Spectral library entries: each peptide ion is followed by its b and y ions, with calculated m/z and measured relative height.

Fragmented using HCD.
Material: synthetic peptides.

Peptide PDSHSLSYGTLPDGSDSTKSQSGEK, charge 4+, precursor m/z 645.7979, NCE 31
147.113 = 9 (y1)
213.087 = 7 (b2)
262.609 = 1 (b5^2)
276.155 = 3 (y2)
300.119 = 1 (b3)
319.151 = 2 (b6^2)
333.177 = 2 (y3)
362.667 = 3 (b7^2)
420.209 = 4 (y4)
437.178 = 3 (b4)
472.709 = 3 (b9^2)
474.883 = 32 (y14^3)
476.241 = 3 (y9^2)
523.233 = 5 (b10^2)
524.210 = 2 (b5)
548.267 = 1 (y5)
577.270 = 3 (y11^2)
605.781 = 17 (y12^2)
628.301 = 4 (b12^2)
635.299 = 8 (y6)
637.294 = 12 (b6)
663.294 = 17 (y13^2)
711.821 = 100 (y14^2)
715.338 = 2 (y21^3)
724.326 = 6 (b7)
763.394 = 2 (y7)
768.363 = 6 (y15^2)
818.887 = 2 (y16^2)
944.411 = 4 (b9)
951.474 = 4 (y9)
1045.458 = 7 (b10)
1210.555 = 3 (y12)
1325.582 = 2 (y13)
1422.634 = 2 (y14)

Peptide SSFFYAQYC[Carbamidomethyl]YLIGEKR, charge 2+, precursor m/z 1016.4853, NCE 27
175.071 = 3 (b2)
175.119 = 30 (y1)
303.214 = 41 (y2)
322.140 = 63 (b3)
432.257 = 9 (y3)
469.208 = 52 (b4)
489.278 = 100 (y4)
601.305 = 2 (y9^2)
602.362 = 43 (y5)
632.271 = 22 (b5)
665.335 = 9 (y10^2)
700.853 = 23 (y11^2)
703.309 = 19 (b6)
715.446 = 29 (y6)
782.385 = 40 (y12^2)
831.367 = 12 (b7)
855.919 = 42 (y13^2)
878.509 = 31 (y7)
929.453 = 23 (y14^2)
972.969 = 4 (y15^2)
994.430 = 13 (b8)
1038.540 = 68 (y8)
1154.461 = 4 (b9)
1201.603 = 99 (y9)
1317.525 = 4 (b10)
1329.662 = 77 (y10)
1400.699 = 97 (y11)
1430.609 = 6 (b11)
1543.693 = 6 (b12)
1563.762 = 50 (y12)
1710.831 = 9 (y13)
1729.757 = 1 (b14)

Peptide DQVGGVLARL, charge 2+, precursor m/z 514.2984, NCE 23
132.102 = 1 (y1)
244.093 = 100 (b2)
288.203 = 4 (y2)
343.161 = 28 (b3)
359.240 = 8 (y3)
392.756 = 4 (y8^2)
400.183 = 5 (b4)
448.751 = 5 (b9^2)
456.785 = 1 (y9^2)
457.204 = 2 (b5)
472.324 = 16 (y4)
556.273 = 4 (b6)
571.393 = 5 (y5)
628.414 = 15 (y6)
669.357 = 2 (b7)
685.436 = 83 (y7)
740.394 = 1 (b8)
784.504 = 48 (y8)
896.495 = 1 (b9)

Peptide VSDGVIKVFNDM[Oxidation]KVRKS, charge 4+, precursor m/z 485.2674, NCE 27
106.050 = 3 (y1)
187.108 = 5 (b2)
234.145 = 1 (y2)
309.208 = 1 (y5^2)
359.156 = 2 (b4)
382.726 = 6 (y6^2)
390.246 = 1 (y3)
440.239 = 1 (y7^2)
456.587 = 1 (y11^3)
458.225 = 1 (b5)
473.274 = 1 (b9^2)
494.282 = 1 (y12^3)
497.261 = 1 (y8^2)
527.304 = 1 (y13^3)
530.295 = 1 (b10^2)
546.312 = 8 (y14^3)
571.309 = 3 (b6)
584.654 = 26 (y15^3)
613.665 = 100 (y16^3)
620.329 = 5 (y10^2)
684.377 = 4 (y11^2)
699.404 = 1 (b7)
740.919 = 4 (y12^2)
790.453 = 1 (y13^2)
818.964 = 2 (y14^2)

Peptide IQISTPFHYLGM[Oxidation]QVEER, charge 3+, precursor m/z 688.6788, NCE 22
175.119 = 5 (y1)
242.150 = 57 (b2)
304.162 = 2 (y2)
355.234 = 10 (b3)
404.187 = 1 (y6^2)
432.698 = 1 (y7^2)
433.204 = 2 (y3)
442.266 = 2 (b4)
462.751 = 1 (b8^2)
532.273 = 1 (y4)
543.314 = 1 (b5)
544.282 = 1 (b9^2)
600.824 = 1 (b10^2)
639.301 = 2 (y10^2)
660.331 = 1 (y5)
712.835 = 1 (y11^2)
761.361 = 15 (y12^2)
807.367 = 1 (y6)
811.885 = 8 (y13^2)
855.401 = 39 (y14^2)
864.388 = 3 (y7)
880.937 = 2 (b15^2)
911.943 = 100 (y15^2)
975.973 = 4 (y16^2)
977.472 = 2 (y8)
1140.535 = 2 (y9)

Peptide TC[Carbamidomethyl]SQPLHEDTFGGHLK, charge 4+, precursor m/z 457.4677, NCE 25
147.113 = 2 (y1)
256.153 = 3 (y5^2)
260.197 = 2 (y2)
262.086 = 23 (b2)
329.687 = 6 (y6^2)
450.898 = 17 (y12^3)
454.277 = 6 (y4)
477.176 = 3 (b4)
511.299 = 42 (y5)
522.595 = 13 (y14^3)
534.724 = 9 (b9^2)
570.775 = 28 (y10^2)
575.939 = 23 (y15^3)
585.248 = 21 (b10^2)
627.317 = 6 (y11^2)
658.367 = 7 (y6)
675.844 = 100 (y12^2)
783.389 = 3 (y14^2)
874.442 = 2 (y8)
1003.484 = 2 (y9)

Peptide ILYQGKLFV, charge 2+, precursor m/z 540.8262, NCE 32
118.086 = 25 (y1)
227.175 = 100 (b2)
265.155 = 21 (y2)
346.211 = 3 (y6^2)
390.239 = 7 (b3)
427.742 = 14 (y7^2)
484.284 = 3 (y8^2)
506.334 = 11 (y4)
563.355 = 80 (y5)
691.414 = 33 (y6)
703.414 = 26 (b6)
816.498 = 24 (b7)
854.477 = 85 (y7)
963.566 = 7 (b8)
967.561 = 20 (y8)

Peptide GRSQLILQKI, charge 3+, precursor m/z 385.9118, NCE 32
132.102 = 16 (y1)
214.130 = 6 (b2)
215.114 = 4 (b4^2)
251.173 = 2 (y4^2)
260.197 = 69 (y2)
271.656 = 2 (b5^2)
301.162 = 14 (b3)
388.255 = 11 (y3)
429.220 = 100 (b4)
501.340 = 30 (y4)
542.305 = 93 (b5)
614.424 = 9 (y5)
655.389 = 10 (b6)

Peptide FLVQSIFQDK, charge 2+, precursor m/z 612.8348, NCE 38
147.113 = 58 (y1)
261.160 = 100 (b2)
262.140 = 25 (y2)
360.228 = 9 (b3)
390.198 = 20 (y3)
537.267 = 54 (y4)
650.351 = 19 (y5)
737.383 = 43 (y6)
865.441 = 21 (y7)
964.510 = 30 (y8)

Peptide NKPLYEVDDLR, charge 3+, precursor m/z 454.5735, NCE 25
175.119 = 7 (y1)
202.119 = 1 (y3^2)
227.145 = 1 (b4^2)
243.145 = 6 (b2)
259.632 = 3 (y4^2)
288.203 = 67 (y2)
308.676 = 3 (b5^2)
309.166 = 13 (y5^2)
340.198 = 1 (b3)
373.198 = 10 (b6^2)
403.230 = 24 (y3)
422.732 = 1 (b7^2)
453.282 = 39 (b4)
455.219 = 2 (y7^2)
480.245 = 1 (b8^2)
518.257 = 100 (y4)
560.288 = 6 (y9^2)
616.345 = 26 (b5)
617.325 = 66 (y5)
624.335 = 3 (y10^2)
745.388 = 37 (b6)
746.368 = 28 (y6)
844.456 = 1 (b7)
909.431 = 3 (y7)
1022.515 = 1 (y8)
1119.568 = 1 (y9)

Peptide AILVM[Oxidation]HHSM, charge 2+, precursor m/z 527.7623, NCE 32
150.058 = 7 (y1)
185.128 = 94 (b2)
237.090 = 15 (y2)
298.213 = 44 (b3)
374.149 = 30 (y3)
379.160 = 18 (y6^2)
435.702 = 71 (y7^2)
492.244 = 18 (y8^2)
511.208 = 29 (y4)
658.244 = 59 (y5)
757.312 = 66 (y6)
870.396 = 100 (y7)

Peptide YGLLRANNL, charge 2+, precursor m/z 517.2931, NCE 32
132.102 = 11 (y1)
221.092 = 33 (b2)
246.145 = 8 (y2)
334.176 = 15 (b3)
394.724 = 4 (b7^2)
447.260 = 3 (b4)
451.746 = 4 (b8^2)
587.326 = 27 (y5)
603.361 = 9 (b5)
674.398 = 6 (b6)
700.410 = 52 (y6)
788.441 = 25 (b7)
813.494 = 35 (y7)
870.516 = 100 (y8)
902.484 = 30 (b8)

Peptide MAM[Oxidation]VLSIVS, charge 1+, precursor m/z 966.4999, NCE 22
350.120 = 10 (b3)
449.189 = 35 (b4)
562.273 = 75 (b5)
617.387 = 3 (y6)
649.305 = 46 (b6)
762.389 = 52 (b7)
764.422 = 3 (y7)
861.457 = 100 (b8)

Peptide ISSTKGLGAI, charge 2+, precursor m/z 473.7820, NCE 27
132.102 = 32 (y1)
201.123 = 41 (b2)
203.139 = 8 (y2)
260.160 = 3 (y3)
288.155 = 1 (b3)
330.208 = 1 (y7^2)
372.716 = 1 (b8^2)
373.724 = 1 (y8^2)
389.203 = 1 (b4)
408.235 = 3 (b9^2)
417.240 = 1 (y9^2)
430.266 = 3 (y5)
517.298 = 1 (b5)
558.361 = 9 (y6)
574.320 = 9 (b6)
659.409 = 12 (y7)
687.404 = 5 (b7)
744.425 = 7 (b8)
746.441 = 81 (y8)
815.462 = 29 (b9)
833.473 = 100 (y9)